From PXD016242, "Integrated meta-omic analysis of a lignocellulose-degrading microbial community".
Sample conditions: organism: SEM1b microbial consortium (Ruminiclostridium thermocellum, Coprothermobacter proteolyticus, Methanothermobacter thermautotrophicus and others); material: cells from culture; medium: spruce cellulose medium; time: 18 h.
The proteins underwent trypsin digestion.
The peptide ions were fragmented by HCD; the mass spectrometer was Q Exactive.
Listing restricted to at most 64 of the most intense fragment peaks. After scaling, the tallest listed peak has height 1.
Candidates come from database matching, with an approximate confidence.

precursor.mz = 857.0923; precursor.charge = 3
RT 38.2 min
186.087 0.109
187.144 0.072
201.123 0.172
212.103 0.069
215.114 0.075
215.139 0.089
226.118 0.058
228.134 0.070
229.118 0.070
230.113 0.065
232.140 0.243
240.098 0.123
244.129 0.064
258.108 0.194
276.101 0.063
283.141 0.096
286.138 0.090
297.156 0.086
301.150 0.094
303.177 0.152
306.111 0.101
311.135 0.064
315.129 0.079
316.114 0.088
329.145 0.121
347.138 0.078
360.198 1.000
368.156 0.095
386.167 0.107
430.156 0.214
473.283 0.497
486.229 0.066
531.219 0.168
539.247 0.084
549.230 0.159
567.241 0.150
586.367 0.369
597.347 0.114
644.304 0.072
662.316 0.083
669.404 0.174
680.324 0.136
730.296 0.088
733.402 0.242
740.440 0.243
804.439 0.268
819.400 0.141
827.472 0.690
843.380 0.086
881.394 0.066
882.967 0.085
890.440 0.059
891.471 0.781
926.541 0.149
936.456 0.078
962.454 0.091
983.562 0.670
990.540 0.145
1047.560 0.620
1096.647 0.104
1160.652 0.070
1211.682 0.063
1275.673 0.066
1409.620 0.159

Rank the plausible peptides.
- SSTAGYINSVNAEDIGVSAM[Oxidation]LLGAGR - 0.99

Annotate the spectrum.
y4+: 360.20
y9+: 891.47
y9-CH4SO+: 827.47
y11-CH4SO+: 983.56
y11+: 1047.56
y5+: 473.28
y6+: 586.37
y8+: 804.44
y2+: 232.14
y8-CH4SO+: 740.44
y7+: 733.40
NAED internal: 430.16
b3-H2O+: 258.11
y7-CH4SO+: 669.40
DI-CO internal: 201.12
b6-H2O+: 549.23
b14+: 1409.62
y3+: 303.18
b6+: 567.24
y10-CH4SO+: 926.54
y10+: 990.54
b7+: 680.32
b4-H2O+: 329.15
NA internal: 186.09
b5-H2O+: 386.17
y12-CH4SO+: 1096.65
SAM[Oxidation] internal: 306.11
NSV-H2O internal: 283.14
NSV internal: 301.15
b10-H2O+: 962.45
DIG internal: 286.14
AED internal: 316.11
a6+: 539.25
b7-H2O+: 662.32
NAE internal: 315.13
y2-NH3+: 215.11
IN internal: 228.13
y12+: 1160.65
DI internal: 229.12
TAG-H2O internal: 212.10
b9+: 881.39
y13+: 1275.67
TAG internal: 230.11
GVS internal: 244.13
GVS-H2O internal: 226.12

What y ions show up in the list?
y2, y3, y4, y5, y6, y7, y8, y9, y10, y11, y12 and y13.

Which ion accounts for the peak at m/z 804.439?
What appears at m/z 804.439 is y8+, namely the last 8 residues (AMLLGAGR), charge 1+.

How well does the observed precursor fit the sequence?
Using the theoretical m/z of 857.0903, one obtains an error of +2.4 ppm.